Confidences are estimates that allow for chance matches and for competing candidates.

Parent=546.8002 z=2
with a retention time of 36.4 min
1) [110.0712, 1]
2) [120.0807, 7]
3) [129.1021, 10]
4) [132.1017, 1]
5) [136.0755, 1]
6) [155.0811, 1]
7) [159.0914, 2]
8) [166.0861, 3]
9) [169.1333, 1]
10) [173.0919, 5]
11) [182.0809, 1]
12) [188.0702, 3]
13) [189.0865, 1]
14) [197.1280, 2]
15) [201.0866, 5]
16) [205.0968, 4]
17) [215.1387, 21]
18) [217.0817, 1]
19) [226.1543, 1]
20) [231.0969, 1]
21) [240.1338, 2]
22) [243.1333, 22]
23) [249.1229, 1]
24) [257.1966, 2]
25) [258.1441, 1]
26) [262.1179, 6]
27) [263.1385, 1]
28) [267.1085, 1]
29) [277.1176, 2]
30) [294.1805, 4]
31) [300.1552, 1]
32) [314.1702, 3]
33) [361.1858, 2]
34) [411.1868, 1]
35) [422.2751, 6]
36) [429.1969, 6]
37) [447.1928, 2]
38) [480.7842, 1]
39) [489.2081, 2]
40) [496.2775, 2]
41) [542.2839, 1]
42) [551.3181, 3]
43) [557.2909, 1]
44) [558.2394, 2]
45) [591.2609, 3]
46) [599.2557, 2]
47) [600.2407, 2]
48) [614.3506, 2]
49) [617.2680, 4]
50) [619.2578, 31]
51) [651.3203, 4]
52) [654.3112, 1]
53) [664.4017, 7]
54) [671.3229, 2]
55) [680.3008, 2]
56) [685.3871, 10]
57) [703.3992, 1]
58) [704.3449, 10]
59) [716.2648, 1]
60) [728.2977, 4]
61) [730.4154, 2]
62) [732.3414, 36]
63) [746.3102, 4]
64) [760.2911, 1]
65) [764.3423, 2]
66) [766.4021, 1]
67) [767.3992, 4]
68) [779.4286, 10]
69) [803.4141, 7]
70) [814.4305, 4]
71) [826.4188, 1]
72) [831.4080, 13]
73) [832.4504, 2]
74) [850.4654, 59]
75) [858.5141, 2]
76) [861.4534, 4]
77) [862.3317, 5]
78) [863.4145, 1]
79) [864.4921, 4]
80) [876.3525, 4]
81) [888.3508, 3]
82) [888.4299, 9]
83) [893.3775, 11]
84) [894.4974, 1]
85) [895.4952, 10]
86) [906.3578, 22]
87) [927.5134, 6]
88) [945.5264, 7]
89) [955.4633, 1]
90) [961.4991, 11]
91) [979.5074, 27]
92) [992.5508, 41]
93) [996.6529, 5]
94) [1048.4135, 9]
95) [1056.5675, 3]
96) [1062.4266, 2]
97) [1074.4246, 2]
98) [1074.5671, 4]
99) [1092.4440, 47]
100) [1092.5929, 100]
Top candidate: LEADLEKKF [99%]
Mods: none
Elemental formula: C50H81N11O16
Calculated monoisotopic mass: 1091.5863 Da
Bond coverage: 8 of 8
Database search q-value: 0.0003
Taxon: Homo sapiens
Fragment annotation:
y1	166.0861
y2	294.1805
y3	422.2751
y4	551.3181
y5	664.4017
y6	779.4286
y7	850.4654
y8	979.5074
b2	243.1333
b3	314.1702
b4	429.1969
b5	542.2839
b6	671.3229
b8	927.5134
y7-18	832.4504
y8-18	961.4991
b4-18	411.1868
a2	215.1387
p	1092.5929
int. ADL	300.1552
immonium F	120.0807

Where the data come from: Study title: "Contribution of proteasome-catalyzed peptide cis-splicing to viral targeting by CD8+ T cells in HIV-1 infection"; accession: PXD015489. Organism: Homo sapiens. Sample conditions: strain: C8166; material: T cell line cells; treatment: uninfected; extract: HLA class I-bound peptides (W6/32 immunoprecipitation). The peptides were measured without protease digestion. Recorded on Orbitrap Fusion Lumos.